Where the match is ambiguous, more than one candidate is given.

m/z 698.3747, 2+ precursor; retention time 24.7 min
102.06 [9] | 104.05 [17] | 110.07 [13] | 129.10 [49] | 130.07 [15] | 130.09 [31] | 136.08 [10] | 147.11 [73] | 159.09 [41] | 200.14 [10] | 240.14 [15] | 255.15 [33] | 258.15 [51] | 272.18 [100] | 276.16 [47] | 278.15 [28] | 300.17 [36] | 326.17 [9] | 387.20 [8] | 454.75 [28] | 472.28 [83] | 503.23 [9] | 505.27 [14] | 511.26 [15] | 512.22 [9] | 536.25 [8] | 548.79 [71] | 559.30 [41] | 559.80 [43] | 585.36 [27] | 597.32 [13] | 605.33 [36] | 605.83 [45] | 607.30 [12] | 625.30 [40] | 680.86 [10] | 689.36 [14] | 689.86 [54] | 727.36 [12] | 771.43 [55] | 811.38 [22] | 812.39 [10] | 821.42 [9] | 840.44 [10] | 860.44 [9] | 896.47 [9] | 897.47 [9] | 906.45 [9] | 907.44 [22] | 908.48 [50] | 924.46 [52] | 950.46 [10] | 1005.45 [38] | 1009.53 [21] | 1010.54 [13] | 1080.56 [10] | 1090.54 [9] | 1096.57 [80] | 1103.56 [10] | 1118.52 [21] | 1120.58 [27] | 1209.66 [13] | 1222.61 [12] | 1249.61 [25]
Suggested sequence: WLSTHGELPVEK
Estimated confidence: 90%
Modifications: none; Calculated monoisotopic mass: 1394.7194 Da; Mass error: +11.0 ppm; Bond coverage: 10 of 11; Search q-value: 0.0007; Observed mass: 1394.735 Da; Cleavage: one end was not made by the enzyme; Order taken from the database: G6-E7
Peak labels:
102.06  Imm-E
110.07  Imm-H
129.10  y1-H2O
130.09  y1-NH3
147.11  y1
159.09  Imm-W
258.15  y2-H2O
272.18  a2
276.16  y2
300.17  b2
326.17  int PVE
387.20  b3
454.75  y8++
472.28  y4
505.27  y9++
511.26  b9++
548.79  y10++
585.36  y5
597.32  a5
605.33  y11++
605.83  y11++ isotope
607.30  b5-H2O
625.30  b5
689.36  prec-H2O++
689.86  prec-NH3++
771.43  y7
811.38  b7
896.47  a8
897.47  a8 isotope
906.45  b8-H2O
908.48  y8
924.46  b8
1009.53  y9
1096.57  y10
1120.58  b10
1209.66  y11
1249.61  b11

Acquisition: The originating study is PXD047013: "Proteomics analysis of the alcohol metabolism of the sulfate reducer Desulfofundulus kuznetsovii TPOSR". This one is from Desulfofundulus sp. TPOSR. Conditions of this sample: strain: TPOSR (DSM 110707); genome: GCF_011393055.1; material: cells; treatment: lactate (20 mM) as electron donor; time: mid-exponential phase. The proteins underwent trypsin digestion. Setup: Orbitrap Exploris 480, HCD.